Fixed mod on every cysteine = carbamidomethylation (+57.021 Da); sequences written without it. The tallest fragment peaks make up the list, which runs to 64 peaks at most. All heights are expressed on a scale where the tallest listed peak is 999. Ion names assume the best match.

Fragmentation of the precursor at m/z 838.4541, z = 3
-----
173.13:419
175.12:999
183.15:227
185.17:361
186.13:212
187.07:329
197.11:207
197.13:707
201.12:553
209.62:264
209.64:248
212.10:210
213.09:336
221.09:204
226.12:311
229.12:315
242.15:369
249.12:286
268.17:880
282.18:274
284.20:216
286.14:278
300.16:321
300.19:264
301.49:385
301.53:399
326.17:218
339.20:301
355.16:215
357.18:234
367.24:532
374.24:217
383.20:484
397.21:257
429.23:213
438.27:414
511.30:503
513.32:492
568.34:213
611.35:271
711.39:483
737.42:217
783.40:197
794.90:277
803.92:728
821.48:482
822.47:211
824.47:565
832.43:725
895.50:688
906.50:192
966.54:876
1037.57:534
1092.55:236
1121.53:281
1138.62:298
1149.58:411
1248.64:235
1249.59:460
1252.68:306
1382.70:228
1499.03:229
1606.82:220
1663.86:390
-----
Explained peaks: 212.10 is int(GPG); 226.12 is int(PGA); 242.15 is int(AVA); 268.17 is int(PVA); 284.20 is int(VAL); 300.16 is b3; 300.19 is y3-NH3; 326.17 is int(EPV); 339.20 is int(ALGP); 355.16 is int(PGAE); 367.24 is int(PVAV); 374.24 is y4; 397.21 is b4; 438.27 is int(PVAVA); 511.30 is y5; 711.39 is y7; 737.42 is b8; 794.90 is y17-H2O^2; 803.92 is y17^2; 824.47 is y8; 832.43 is y18^2; 895.50 is y9; 966.54 is y10; 1037.57 is y11; 1138.62 is y12; 1252.68 is y13; 1606.82 is y17; 1663.86 is y18
Rank 1: IGEPVAVALGPGAENTAAALAEHGAVK
Confidence: 0.99
Mods: none; Molecular formula: C110H181N31O36; Theoretical neutral mass: 2512.3286 Da; Precursor error: +4.7 ppm; Explained intensity: 49%; Cleavages seen: 14 of 26; Order not fixed by the main ion series: I1-E3, V5-A8, P11-E14, A21-E22, G24-K27

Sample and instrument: Biological source: Streptomyces peucetius subsp. caesius. Digestion enzyme: trypsin. Mass spectrometer Q Exactive HF, fragmentation HCD.